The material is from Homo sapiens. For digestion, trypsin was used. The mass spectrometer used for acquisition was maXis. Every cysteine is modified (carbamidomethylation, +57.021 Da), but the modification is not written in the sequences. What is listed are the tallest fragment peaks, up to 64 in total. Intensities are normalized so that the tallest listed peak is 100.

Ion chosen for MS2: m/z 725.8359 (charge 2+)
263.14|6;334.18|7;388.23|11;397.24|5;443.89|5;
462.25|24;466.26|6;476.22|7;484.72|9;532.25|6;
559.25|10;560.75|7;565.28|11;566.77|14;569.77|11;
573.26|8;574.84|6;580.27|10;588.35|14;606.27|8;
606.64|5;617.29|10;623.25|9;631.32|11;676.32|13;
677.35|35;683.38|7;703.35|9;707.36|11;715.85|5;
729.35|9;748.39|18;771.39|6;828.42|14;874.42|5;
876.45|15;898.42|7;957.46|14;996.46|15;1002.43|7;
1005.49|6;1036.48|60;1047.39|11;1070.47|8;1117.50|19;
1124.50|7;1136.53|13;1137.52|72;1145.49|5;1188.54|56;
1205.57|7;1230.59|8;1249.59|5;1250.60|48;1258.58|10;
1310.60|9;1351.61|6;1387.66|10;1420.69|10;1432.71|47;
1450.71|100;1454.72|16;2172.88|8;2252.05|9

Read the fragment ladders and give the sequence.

A neutral mass of 1449.657 Da follows from the precursor at m/z 725.8359 with charge 2+.

y series (read from the C-terminus; start 19.018, water plus a proton):
y? 729.35: +710.33 = residues not identified by this step
y? 828.42: +99.07 = V
y? 957.46: +129.04 = E
y? 1117.50: +160.04 = C(+57.02)
y? 1188.54: +71.04 = A
y? 1351.61: +163.07 = Y
Spacing between the final y ion and MH+: 99.05 = V

b series, read from the N-terminus, beginning at a proton (1.007):
b2 263.14: +262.13 = a mass that would fit V + Y
b3 334.18: +71.04 = A
b5 623.25: +289.07 = a mass that would fit C(+57.02) + E
b? 1145.49: +522.24 = residues not identified by this step
b? 1258.58: +113.09 = L/I
Mass difference, last b ion to MH+ minus H2O: 174.07 = tentatively S + S

Between the cleavages of b 1145.49 and y 729.35, by the precursor mass: 423.17 = residues not identified by this step

Result: VYACEV<423.17>L<174.07>, incomplete where a mass is shown. I and L are not distinguished.

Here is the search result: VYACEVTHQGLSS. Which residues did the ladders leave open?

423.17 Da is THQG, whose residues add up to 423.187.
174.07 Da is SS, whose residues add up to 174.064.
Its calculated mass is 1449.656 Da, and the precursor gives 1449.657.

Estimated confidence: 99%
Peak assignments: y7 = 729.35 | y8 = 828.42 | y9 = 957.46 | y10 = 1117.50 | y10++ = 559.25 | y11 = 1188.54 | y12 = 1351.61 | b2 = 263.14 | b3 = 334.18 | b5 = 623.25 | b10 = 1145.49 | b10++ = 573.26 | b11 = 1258.58 | b9-H2O = 1070.47 | a11 = 1230.59